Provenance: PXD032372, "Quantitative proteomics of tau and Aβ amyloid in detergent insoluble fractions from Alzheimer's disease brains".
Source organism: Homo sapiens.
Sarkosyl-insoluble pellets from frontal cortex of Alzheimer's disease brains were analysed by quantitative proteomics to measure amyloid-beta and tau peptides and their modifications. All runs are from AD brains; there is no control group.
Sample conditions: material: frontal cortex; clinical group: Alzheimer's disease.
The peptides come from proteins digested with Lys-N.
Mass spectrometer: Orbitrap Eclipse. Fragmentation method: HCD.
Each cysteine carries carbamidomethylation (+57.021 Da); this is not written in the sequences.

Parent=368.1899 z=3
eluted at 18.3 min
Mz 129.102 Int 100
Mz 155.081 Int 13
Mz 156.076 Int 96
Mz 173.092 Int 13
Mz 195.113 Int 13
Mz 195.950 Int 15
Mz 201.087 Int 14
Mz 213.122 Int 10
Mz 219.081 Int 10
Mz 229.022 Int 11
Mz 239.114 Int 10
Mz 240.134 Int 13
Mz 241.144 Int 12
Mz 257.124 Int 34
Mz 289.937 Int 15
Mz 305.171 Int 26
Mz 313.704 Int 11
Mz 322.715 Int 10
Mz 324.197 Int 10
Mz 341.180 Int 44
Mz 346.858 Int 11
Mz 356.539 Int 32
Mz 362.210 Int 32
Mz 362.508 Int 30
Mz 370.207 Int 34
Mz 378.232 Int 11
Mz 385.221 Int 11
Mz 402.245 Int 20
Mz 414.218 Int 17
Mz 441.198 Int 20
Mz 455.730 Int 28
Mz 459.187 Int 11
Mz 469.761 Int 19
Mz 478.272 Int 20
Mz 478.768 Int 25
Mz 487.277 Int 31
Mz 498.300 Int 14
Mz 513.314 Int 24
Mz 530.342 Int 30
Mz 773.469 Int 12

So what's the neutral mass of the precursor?
Using (m/z − 1.00728) × 3, the mass is 1101.548 Da.

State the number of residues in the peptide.
Peptide length = 9 residues.

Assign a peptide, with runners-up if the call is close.
1. KM[Oxidation]AEEKLTH (confidence 99%)

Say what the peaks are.
156.076  y1
257.124  y2
370.207  y3
498.300  y4
414.218  y7++
239.114  y2-H2O
241.144  y4-NH3++
305.171  y5-H2O++
459.187  b4-NH3
346.858  precursor-CH4SO+++
362.508  precursor-NH3+++

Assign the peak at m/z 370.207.
m/z 370.207 is due to y3, that is, the last 3 residues (LTH), charge 1+.

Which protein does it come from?
Stathmin (STMN1, P16949), residues 95 to 103.

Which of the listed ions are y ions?
y1, y2, y3, y4 and y7.